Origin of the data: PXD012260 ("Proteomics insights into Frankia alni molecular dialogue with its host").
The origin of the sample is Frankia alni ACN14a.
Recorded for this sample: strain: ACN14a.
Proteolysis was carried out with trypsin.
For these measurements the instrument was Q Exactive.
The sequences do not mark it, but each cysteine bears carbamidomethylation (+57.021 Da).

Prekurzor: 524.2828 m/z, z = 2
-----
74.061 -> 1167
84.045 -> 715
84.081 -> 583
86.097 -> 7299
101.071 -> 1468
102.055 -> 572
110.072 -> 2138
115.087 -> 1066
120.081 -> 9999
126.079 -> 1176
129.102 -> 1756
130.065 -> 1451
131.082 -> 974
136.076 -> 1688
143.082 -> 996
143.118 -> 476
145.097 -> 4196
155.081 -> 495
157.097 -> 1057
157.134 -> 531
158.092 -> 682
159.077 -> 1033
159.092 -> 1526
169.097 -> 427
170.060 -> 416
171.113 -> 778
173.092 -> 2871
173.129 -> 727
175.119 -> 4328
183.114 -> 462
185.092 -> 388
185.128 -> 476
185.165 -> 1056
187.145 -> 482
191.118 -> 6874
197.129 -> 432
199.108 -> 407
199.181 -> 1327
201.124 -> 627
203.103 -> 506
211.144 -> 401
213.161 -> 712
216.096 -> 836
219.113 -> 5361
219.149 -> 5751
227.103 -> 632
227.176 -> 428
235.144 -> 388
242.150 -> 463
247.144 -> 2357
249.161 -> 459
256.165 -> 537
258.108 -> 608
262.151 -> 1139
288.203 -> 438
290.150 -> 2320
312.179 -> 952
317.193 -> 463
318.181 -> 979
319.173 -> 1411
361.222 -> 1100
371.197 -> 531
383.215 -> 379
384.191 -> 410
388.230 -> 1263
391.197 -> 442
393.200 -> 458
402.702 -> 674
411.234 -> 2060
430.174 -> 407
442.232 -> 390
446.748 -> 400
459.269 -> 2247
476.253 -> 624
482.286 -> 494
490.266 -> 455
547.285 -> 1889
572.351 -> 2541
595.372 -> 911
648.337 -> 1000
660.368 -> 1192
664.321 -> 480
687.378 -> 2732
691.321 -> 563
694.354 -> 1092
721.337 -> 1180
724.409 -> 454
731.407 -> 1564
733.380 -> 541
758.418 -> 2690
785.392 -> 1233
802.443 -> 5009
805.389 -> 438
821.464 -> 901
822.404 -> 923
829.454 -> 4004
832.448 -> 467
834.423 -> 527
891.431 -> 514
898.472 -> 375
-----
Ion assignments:
- 175.119: y1
- 317.193: y3
- 388.230: y4
- 459.269: y5
- 572.351: y6
- 687.378: y7
- 758.418: y8
- 829.454: y9
- 219.113: b2
- 290.150: b3
- 158.092: y1-NH3
- 191.118: a2
- 256.165: internal LAA
- 258.108: internal AAD
- 86.097: L/I immonium
- 120.081: F immonium
Shortlist:
* AFAADLAAAAR (99%)
Modifications: none
Elemental formula: C46H74N14O14
Precursor error: +0.1 ppm
Explained intensity: 39%
Bond coverage: 8 of 10
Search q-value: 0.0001
Protein match: non-specific serine/threonine protein kinase (FRAAL0428, Q0RTJ5)
Location: 275-285
Observed mass: 1046.551 Da
Residues whose order the peaks leave open: A1-F2
Likely interfering peptide: TAADGWALHTIDGSR, 3+, precursor 524.26. Ions: b2 173.092, y2 262.151, y3 319.173, y5 547.285, y7 785.392, y8 898.472